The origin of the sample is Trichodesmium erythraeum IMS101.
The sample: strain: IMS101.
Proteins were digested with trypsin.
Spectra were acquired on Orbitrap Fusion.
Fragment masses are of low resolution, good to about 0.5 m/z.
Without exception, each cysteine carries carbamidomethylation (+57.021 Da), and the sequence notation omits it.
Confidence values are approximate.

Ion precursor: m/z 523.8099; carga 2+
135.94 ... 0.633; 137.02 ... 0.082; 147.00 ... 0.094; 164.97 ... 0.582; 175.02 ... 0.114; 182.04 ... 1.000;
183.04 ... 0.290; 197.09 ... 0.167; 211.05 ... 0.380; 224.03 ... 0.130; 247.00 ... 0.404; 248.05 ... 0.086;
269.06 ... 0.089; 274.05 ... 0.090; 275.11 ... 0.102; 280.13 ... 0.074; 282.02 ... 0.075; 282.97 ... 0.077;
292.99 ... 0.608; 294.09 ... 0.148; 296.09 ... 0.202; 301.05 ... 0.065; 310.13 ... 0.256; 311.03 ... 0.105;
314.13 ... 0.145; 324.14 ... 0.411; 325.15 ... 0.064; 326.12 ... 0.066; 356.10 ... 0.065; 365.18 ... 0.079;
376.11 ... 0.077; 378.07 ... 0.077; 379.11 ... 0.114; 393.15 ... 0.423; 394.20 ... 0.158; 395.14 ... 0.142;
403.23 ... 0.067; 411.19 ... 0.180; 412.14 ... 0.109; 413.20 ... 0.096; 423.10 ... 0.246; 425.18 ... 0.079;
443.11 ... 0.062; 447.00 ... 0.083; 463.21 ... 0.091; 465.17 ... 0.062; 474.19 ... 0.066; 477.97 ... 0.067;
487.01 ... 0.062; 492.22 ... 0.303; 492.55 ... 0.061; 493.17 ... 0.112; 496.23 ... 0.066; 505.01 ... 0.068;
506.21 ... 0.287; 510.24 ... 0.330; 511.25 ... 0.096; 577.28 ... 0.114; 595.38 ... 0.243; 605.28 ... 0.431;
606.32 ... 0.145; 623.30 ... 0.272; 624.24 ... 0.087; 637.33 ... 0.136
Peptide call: VPIISLIEY
How sure: 99%
Other possibilities: nothing close
Modifications: none
Calculated monoisotopic mass: 1045.6059 Da
Backbone bonds with an ion: 7 of 8
Species: Trichodesmium erythraeum
Measured neutral mass: 1045.605 Da
Order taken from the database: V1-P2
Assignments: y1 +Y (182.04), y2 +E (311.03), y5 +SLI (624.24), b2 +VP (197.09), b3 +I (310.13), b5 +IS (510.24), b6 +L (623.30), b5-18 (492.22), a6 (595.38), imm. Y (135.94), b5 M+1 (511.25)